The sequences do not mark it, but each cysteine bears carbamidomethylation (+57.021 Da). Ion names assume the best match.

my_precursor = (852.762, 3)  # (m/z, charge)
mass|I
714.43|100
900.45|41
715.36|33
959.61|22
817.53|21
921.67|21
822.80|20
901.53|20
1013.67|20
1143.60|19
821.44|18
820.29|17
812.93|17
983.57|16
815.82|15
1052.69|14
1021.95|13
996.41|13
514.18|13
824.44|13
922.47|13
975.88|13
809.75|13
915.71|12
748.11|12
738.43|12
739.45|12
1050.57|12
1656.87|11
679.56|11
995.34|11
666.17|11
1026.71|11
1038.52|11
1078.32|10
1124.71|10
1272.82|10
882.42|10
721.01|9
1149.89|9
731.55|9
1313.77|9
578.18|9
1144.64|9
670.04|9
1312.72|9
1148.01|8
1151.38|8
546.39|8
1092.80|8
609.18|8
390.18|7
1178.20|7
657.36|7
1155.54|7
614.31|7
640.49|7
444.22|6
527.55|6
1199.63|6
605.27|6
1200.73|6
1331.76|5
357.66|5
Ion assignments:
y7 714.43
y8 900.45
y7 M+1 715.36
y8 M+1 901.53
y10 1143.60
b11 1052.69
y19++ 1021.95
b5 514.18
b9 824.44
y14++ 809.75
b16 1656.87
y12++ 679.56
y8-H2O 882.42
y10 M+1 1144.64
b13 1312.72
y21++ 1151.38
y5 546.39
y3 390.18
a7 640.49
b12 1199.63
b12 M+1 1200.73
y7++ 357.66
Putative IDs:
#1 ALAEEPGGVDLFLTNEWPAGVTNR, probability 99%
PTMs: none
Molecular formula: C114H174N30O37
Theoretical neutral mass: 2555.2656 Da
Explained intensity: 43%
Order not fixed by the main ion series: A1-A3, P6-V9, N15-E16, P18-A19, G20-V21, T22-R24

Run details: The biological source of the sample is Arabidopsis thaliana. Digestion of the proteins employed trypsin. Run on LTQ Orbitrap Velos. Low-resolution MS/MS; allow 0.5 m/z on fragment masses.